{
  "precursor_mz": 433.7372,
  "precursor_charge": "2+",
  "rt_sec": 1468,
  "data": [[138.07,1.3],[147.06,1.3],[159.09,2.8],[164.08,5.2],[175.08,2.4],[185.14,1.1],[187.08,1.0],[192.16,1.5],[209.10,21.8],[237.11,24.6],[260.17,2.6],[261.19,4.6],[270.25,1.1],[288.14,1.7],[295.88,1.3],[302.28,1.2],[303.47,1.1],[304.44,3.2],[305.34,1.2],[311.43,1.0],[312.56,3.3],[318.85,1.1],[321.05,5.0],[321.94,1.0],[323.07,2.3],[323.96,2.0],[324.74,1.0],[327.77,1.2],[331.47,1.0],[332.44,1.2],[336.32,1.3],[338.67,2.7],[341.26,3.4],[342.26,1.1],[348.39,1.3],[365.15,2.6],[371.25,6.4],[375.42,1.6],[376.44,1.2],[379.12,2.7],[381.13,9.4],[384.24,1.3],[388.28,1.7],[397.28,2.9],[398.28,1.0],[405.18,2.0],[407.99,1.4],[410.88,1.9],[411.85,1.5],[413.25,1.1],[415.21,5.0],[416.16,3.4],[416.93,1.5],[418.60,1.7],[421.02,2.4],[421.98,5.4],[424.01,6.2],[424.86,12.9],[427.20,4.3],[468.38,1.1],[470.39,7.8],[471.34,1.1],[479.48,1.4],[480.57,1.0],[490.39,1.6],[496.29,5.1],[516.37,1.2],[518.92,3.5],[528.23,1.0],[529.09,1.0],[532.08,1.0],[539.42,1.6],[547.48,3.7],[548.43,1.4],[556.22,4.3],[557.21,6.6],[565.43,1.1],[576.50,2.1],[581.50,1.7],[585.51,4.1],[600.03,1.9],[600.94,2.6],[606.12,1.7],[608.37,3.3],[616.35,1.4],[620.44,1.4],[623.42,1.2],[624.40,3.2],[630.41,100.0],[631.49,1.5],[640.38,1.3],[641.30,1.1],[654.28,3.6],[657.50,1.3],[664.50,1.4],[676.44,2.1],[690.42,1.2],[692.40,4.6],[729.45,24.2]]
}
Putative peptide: HVC(+57.02)VPVR
Confidence in the match: 0.99
Modifications: carbamidomethylation on C3; Monoisotopic mass: 865.4592 Da; Cleavages seen: 5 of 6; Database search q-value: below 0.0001; From protein: UPF0340 protein NWMN_2018 (NWMN_2018, A6QIV8); Location: 139-145; Measured neutral mass: 865.460 Da; Residues the ladder does not order: P5-V6
Peaks accounted for: {"175.08": "y1 +R", "371.25": "y3 +PV", "470.39": "y4 +V", "630.41": "y5 +C(+57.02)", "729.45": "y6 +V", "237.11": "b2 +HV", "397.28": "b3 +C(+57.02)", "496.29": "b4 +V", "692.40": "b6 +PV", "379.12": "b3-H2O", "209.10": "a2", "424.86": "prec-H2O(2+)", "398.28": "b3 M+1", "471.34": "y4 M+1", "631.49": "y5 M+1"}

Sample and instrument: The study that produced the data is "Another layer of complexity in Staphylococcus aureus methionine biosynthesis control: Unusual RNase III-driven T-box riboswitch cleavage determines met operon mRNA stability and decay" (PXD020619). Organism(s): Staphylococcus aureus subsp. aureus str. Newman. Digest: trypsin. Note that fragmentation was by CID. MS2 resolution: low (0.5 m/z tolerance).